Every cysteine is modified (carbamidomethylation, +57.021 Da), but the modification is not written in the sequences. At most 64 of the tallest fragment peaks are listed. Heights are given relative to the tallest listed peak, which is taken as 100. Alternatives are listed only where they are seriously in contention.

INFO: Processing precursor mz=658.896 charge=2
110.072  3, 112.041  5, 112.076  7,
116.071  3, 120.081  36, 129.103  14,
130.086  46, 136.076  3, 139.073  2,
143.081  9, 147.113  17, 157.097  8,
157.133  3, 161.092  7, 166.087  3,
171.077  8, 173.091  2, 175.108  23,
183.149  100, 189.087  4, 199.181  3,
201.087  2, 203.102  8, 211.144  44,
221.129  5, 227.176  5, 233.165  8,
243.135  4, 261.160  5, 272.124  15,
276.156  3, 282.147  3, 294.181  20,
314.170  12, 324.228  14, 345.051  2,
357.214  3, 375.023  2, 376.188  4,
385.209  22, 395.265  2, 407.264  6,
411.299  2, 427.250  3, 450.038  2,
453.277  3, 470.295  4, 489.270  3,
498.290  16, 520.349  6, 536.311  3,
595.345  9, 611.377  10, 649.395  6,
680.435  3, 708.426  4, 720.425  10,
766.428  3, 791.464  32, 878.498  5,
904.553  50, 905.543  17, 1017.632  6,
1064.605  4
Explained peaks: y1 = 147.113 | y2 = 294.181 | y3 = 407.264 | y4 = 520.349 | y5 = 649.395 | y6 = 720.425 | y7 = 791.464 | y8 = 904.553 | y9 = 1017.632 | b2 = 203.102 | y1-H2O = 129.103 | y1-NH3 = 130.086 | b3-H2O = 282.147 | a2 = 175.108 | int(AAE) = 272.124 | int(AEL) = 314.170 | int(PIL) = 324.228 | int(LAAE) = 385.209 | int(PILA) = 395.265 | int(PILAAE) = 595.345 | imm(F) = 120.081
Interpretation: TTPILAAELLFK, probability 0.99
Modified residues: none; Formula: C63H105N13O17; Monoisotopic mass: 1315.7751 Da; Matched intensity: 51%; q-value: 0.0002

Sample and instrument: Sample conditions: organism: Treponema pedis; material: cell pellet. The digestion used trypsin. The data come from Q Exactive.